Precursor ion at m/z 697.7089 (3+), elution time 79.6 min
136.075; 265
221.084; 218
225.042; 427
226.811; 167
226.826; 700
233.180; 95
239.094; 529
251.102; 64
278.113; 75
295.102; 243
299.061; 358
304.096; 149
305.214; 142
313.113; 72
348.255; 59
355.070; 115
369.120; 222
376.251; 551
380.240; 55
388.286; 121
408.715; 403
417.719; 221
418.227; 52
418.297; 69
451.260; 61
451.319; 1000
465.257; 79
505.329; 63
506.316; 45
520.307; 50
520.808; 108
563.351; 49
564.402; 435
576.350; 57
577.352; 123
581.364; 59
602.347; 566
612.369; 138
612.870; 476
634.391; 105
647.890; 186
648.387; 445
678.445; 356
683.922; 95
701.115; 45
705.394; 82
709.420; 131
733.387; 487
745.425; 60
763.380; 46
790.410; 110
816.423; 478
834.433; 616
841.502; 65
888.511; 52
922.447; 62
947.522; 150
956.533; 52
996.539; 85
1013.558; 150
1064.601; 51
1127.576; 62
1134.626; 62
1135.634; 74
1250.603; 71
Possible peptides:
* (+304.21)-APEMTIMGDYNLK(+304.21) (prob. 0.99)
Modifications: a TMTpro tag on the N-terminus and a TMTpro tag on K13
Monoisotopic mass: 2090.1037 Da
Share of listed intensity explained: 46%
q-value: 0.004
Species: Bdellovibrio bacteriovorus
Observed mass: 2090.105 Da
Order taken from the database: P2-E3
Assigned peaks:
- 136.08: Imm-Y
- 278.11: int. YN
- 304.10: int. MGD
- 305.21: intact tag
- 348.26: a1+
- 376.25: b1+
- 451.32: y1+
- 564.40: y2+
- 602.35: b3+
- 678.45: y3+
- 705.39: a4+
- 733.39: b4+
- 816.42: b5-H2O+
- 834.43: b5+
- 841.50: y4+
- 947.52: b6+
- 956.53: y5+
- 996.54: y6-NH3+
- 1013.56: y6+
- 1127.58: y7-NH3+
- 1250.60: b9+

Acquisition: Enzymatic digestion was performed using trypsin. The instrument in this experiment was Orbitrap Fusion Lumos.